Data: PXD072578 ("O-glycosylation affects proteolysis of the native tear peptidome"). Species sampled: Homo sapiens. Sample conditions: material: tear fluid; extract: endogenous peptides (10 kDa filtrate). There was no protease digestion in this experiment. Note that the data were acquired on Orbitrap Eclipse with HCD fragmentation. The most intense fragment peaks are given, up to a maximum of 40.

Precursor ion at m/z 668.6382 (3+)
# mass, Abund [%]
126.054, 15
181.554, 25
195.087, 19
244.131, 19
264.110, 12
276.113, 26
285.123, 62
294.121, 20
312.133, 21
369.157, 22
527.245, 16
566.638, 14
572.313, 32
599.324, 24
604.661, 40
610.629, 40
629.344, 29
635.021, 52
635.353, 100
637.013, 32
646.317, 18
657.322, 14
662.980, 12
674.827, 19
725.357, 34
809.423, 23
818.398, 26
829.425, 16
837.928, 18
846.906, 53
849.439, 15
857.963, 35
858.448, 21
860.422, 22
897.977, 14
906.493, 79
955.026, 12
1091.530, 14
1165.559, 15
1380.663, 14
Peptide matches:
* SSHGWTGPSTGVRQGSHHE, probability 90%
Modified residues: none
Monoisotopic mass: 2002.8994 Da
Backbone bonds with an ion: 7 of 18
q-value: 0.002
Peak assignments: y2 (285.12), b3-18 (294.12), b3 (312.13), b4 (369.16), y17^3 (610.63), y12^2 (646.32), parent-17^3 (662.98), y13^2 (674.83), y14^2 (725.36), y15^2 (818.40), y16^2 (846.91), b17^2 (860.42)